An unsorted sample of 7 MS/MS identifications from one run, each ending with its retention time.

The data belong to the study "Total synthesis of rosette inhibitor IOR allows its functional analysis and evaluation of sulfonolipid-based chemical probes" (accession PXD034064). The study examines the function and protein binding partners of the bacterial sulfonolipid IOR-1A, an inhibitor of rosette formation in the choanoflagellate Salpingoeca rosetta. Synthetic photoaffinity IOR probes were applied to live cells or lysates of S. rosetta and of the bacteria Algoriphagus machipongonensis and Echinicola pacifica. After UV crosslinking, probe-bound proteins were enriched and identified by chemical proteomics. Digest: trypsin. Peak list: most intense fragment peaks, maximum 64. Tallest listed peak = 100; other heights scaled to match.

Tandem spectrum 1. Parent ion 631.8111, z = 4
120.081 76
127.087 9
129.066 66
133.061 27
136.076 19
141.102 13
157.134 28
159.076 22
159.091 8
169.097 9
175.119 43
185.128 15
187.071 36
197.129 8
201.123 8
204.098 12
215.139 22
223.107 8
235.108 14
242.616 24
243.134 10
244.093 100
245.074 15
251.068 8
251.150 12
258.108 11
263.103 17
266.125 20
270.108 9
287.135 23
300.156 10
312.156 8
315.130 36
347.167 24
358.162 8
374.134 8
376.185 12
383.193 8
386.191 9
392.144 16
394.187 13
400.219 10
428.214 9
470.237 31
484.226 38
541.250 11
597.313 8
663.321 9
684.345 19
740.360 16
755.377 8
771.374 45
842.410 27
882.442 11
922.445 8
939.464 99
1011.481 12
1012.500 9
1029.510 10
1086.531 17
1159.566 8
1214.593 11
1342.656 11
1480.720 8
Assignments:
* 175.119 = y1 +R
* 347.167 = y3 +GD
* 484.226 = y4 +H
* 242.616 = y4²⁺
* 597.313 = y5 +I
* 684.345 = y6 +S
* 771.374 = y7 +S
* 386.191 = y7²⁺
* 842.410 = y8 +A
* 939.464 = y9 +P
* 470.237 = y9²⁺
* 1086.531 = y10 +F
* 1214.593 = y11 +Q
* 1342.656 = y12 +Q
* 740.360 = y13²⁺ +H
* 129.066 = b2 +GA
* 244.093 = b3 +D
* 315.130 = b4 +A
* 428.214 = b5 +L
* 922.445 = y9-NH3
* 663.321 = y12-NH3²⁺
* 1012.500 = b19-NH3²⁺
* 287.135 = a4
* 400.219 = a5
* 141.102 = internal PA-CO
* 157.134 = internal AL-CO
* 159.076 = internal AS
* 169.097 = internal PA
* 185.128 = internal AL
* 187.071 = internal AD
* 201.123 = internal SI
* 215.139 = internal LE-CO
* 235.108 = internal DF-CO
* 243.134 = internal LE
* 251.150 = internal IH
* 258.108 = internal ADA
* 263.103 = internal DF
* 266.125 = internal HQ
* 300.156 = internal DAL
* 358.162 = internal LED
* 374.134 = internal EDF-H2O
* 376.185 = internal DFL
* 392.144 = internal EDF
* 394.187 = internal HQQ
* 541.250 = internal HQQF
* 120.081 = immonium F
ID: GADALEDFLIHQQFPASSIHGDR
Match confidence: 99%
Retention time: 72.9 min

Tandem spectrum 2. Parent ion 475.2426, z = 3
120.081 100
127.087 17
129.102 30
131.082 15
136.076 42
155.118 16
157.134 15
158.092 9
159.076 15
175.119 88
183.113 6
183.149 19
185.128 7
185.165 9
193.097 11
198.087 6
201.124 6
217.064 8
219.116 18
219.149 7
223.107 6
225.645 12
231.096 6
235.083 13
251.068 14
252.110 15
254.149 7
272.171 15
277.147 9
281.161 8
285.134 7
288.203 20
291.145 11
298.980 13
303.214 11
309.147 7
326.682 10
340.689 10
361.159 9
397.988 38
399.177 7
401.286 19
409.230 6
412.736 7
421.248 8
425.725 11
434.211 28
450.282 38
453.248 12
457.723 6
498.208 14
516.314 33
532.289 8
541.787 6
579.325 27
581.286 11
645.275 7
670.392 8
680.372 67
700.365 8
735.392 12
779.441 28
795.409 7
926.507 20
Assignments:
* 175.119 = y1 +R
* 303.214 = y2 +K
* 450.282 = y3 +F
* 225.645 = y3²⁺
* 579.325 = y4 +E
* 680.372 = y5 +T
* 340.689 = y5²⁺
* 779.441 = y6 +V
* 926.507 = y7 +F
* 532.289 = y8²⁺ +H
* 498.208 = b4
* 645.275 = b5 +F
* 158.092 = y1-NH3
* 281.161 = y4-H2O²⁺
* 183.113 = b2-CH4SO
* 434.211 = b4-CH4SO
* 581.286 = b5-CH4SO
* 219.116 = a2
* 201.124 = internal VT
* 231.096 = internal TE
* 252.110 = internal NH
* 285.134 = internal HF
* 399.177 = internal NHF
* 120.081 = immonium F
ID: M[Oxidation]VNHFVTEFKR
Match confidence: 99%
Retention time: 32.6 min

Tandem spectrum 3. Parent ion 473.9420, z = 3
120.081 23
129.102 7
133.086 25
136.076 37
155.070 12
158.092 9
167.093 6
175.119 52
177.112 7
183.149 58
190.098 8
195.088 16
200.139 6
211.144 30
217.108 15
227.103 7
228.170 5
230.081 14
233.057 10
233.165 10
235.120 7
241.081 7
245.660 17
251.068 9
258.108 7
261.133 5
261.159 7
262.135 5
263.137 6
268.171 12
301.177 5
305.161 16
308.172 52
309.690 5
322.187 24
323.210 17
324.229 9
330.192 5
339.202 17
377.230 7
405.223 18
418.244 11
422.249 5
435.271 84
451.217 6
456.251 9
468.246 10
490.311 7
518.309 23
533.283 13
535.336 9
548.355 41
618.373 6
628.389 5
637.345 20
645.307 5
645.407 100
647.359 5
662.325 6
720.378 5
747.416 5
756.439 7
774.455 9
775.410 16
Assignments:
* 175.119 = y1 +R
* 322.187 = y2 +F
* 435.271 = y3 +L
* 548.355 = y4 +I
* 645.407 = y5 +P
* 323.210 = y5²⁺
* 774.455 = y6 +E
* 308.172 = b3 +IGH
* 405.223 = b4 +P
* 518.309 = b5 +L
* 775.410 = b7 +QE
* 158.092 = y1-NH3
* 305.161 = y2-NH3
* 418.244 = y3-NH3
* 756.439 = y6-H2O
* 377.230 = a4
* 490.311 = a5
* 747.416 = a7
* 167.093 = internal GH-CO
* 183.149 = internal PL-CO
* 195.088 = internal GH
* 211.144 = internal PL
* 227.103 = internal EP
* 233.165 = internal LF-CO
* 235.120 = internal HP
* 258.108 = internal QE
* 261.159 = internal LF
* 324.229 = internal PIL
* 339.202 = internal PLQ
* 468.246 = internal PLQE
* 120.081 = immonium F
ID: IGHPLQEPILFR
Match confidence: 99%
Retention time: 58.0 min

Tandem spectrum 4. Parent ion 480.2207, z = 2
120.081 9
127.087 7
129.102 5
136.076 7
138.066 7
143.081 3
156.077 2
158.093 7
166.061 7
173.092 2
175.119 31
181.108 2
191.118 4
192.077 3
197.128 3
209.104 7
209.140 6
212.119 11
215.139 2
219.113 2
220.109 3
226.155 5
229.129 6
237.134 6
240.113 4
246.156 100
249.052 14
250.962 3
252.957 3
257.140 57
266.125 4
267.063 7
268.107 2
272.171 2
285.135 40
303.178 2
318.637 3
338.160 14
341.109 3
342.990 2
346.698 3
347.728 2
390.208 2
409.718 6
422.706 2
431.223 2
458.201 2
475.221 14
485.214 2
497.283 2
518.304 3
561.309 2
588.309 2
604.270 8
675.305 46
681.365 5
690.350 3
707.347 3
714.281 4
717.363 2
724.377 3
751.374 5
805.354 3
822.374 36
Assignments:
* 175.119 = y1 +R
* 246.156 = y2 +A
* 475.221 = y5 +GGD
* 604.270 = y6 +E
* 675.305 = y7 +A
* 338.160 = y7²⁺
* 822.374 = y8 +F
* 285.135 = b2 +HF
* 485.214 = b4 +AE
* 714.281 = b7 +GGD
* 158.093 = y1-NH3
* 229.129 = y2-NH3
* 458.201 = y5-NH3
* 805.354 = y8-NH3
* 257.140 = a2
* 191.118 = internal FA-CO
* 219.113 = internal FA
* 120.081 = immonium F
ID: HFAEGGDAR
Match confidence: 99%
Retention time: 15.4 min

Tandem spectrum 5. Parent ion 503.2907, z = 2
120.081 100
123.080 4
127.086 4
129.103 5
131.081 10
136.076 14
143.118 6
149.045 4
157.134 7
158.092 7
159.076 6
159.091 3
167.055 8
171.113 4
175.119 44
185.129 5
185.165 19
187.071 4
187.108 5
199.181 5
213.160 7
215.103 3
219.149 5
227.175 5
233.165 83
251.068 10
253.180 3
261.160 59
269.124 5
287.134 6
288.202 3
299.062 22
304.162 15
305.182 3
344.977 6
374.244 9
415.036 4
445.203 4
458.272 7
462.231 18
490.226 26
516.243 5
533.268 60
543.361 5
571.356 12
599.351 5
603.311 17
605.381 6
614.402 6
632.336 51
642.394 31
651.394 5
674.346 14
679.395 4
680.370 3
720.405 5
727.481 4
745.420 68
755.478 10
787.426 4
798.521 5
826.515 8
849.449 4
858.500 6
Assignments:
* 175.119 = y1 +R
* 304.162 = y2 +E
* 462.231 = y4 +GT
* 533.268 = y5 +A
* 632.336 = y6 +V
* 745.420 = y7 +L
* 858.500 = y8 +L
* 261.160 = b2 +FL
* 374.244 = b3 +L
* 158.092 = y1-NH3
* 287.134 = y2-NH3
* 445.203 = y4-NH3
* 516.243 = y5-NH3
* 233.165 = a2
* 131.081 = internal GT-CO
* 143.118 = internal VA-CO
* 159.076 = internal GT
* 171.113 = internal VA
* 185.165 = internal LV-CO
* 199.181 = internal LL-CO
* 213.160 = internal LV
* 227.175 = internal LL
* 120.081 = immonium F
ID: FLLVAGTER
Match confidence: 99%
Retention time: 56.5 min

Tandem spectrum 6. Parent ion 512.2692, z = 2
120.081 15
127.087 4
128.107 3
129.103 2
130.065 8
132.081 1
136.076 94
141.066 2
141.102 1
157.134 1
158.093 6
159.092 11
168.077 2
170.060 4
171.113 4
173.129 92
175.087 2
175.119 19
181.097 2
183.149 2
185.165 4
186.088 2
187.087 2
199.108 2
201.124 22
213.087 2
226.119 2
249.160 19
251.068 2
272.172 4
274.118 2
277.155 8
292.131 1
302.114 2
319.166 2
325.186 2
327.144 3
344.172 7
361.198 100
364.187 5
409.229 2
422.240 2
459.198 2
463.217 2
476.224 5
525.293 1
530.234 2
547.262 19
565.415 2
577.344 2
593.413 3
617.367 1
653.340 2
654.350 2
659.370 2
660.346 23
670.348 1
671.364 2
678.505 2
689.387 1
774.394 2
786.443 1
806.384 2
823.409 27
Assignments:
* 175.119 = y1 +R
* 361.198 = y2 +W
* 476.224 = y3 +D
* 547.262 = y4 +A
* 660.346 = y5 +L
* 823.409 = y6 +Y
* 201.124 = b2 +SL
* 364.187 = b3 +Y
* 158.093 = y1-NH3
* 344.172 = y2-NH3
* 459.198 = y3-NH3
* 530.234 = y4-NH3
* 806.384 = y6-NH3
* 173.129 = a2
* 249.160 = internal LY-CO
* 274.118 = internal DW-CO
* 277.155 = internal LY
* 302.114 = internal DW
* 463.217 = internal YLAD
* 136.076 = immonium Y
* 159.092 = immonium W
ID: SLYLADWR
Match confidence: 90%
Retention time: 64.0 min

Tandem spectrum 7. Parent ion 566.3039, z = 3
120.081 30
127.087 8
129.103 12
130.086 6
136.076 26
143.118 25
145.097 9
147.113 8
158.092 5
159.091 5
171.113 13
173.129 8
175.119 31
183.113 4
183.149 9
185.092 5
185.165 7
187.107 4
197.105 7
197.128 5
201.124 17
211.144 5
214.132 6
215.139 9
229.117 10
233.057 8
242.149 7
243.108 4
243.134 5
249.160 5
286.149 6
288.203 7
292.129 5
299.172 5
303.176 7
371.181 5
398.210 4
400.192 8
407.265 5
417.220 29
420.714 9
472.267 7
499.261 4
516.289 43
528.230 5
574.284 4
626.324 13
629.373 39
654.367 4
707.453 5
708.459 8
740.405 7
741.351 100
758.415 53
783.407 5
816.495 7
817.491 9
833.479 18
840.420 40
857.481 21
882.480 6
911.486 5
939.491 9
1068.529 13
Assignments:
* 175.119 = y1 +R
* 303.176 = y2 +Q
* 417.220 = y3 +N
* 516.289 = y4 +V
* 629.373 = y5 +L
* 758.415 = y6 +E
* 857.481 = y7 +V
* 214.132 = b2 +GR
* 398.210 = b4 +PS
* 626.324 = b6 +ID
* 741.351 = b7 +D
* 371.181 = b7²⁺
* 840.420 = b8 +V
* 420.714 = b8²⁺
* 939.491 = b9 +V
* 1068.529 = b10 +E
* 158.092 = y1-NH3
* 286.149 = y2-NH3
* 400.192 = y3-NH3
* 499.261 = y4-NH3
* 740.405 = y6-H2O
* 197.105 = b2-NH3
* 173.129 = internal SI-CO
* 183.113 = internal SI-H2O
* 185.092 = internal PS
* 201.124 = internal SI
* 215.139 = internal EL-CO
* 229.117 = internal ID
* 243.108 = internal NQ
* 243.134 = internal EL
* 528.230 = internal PSIDD
ID: GRPSIDDVVELVNQR
Match confidence: 99%
Retention time: 65.4 min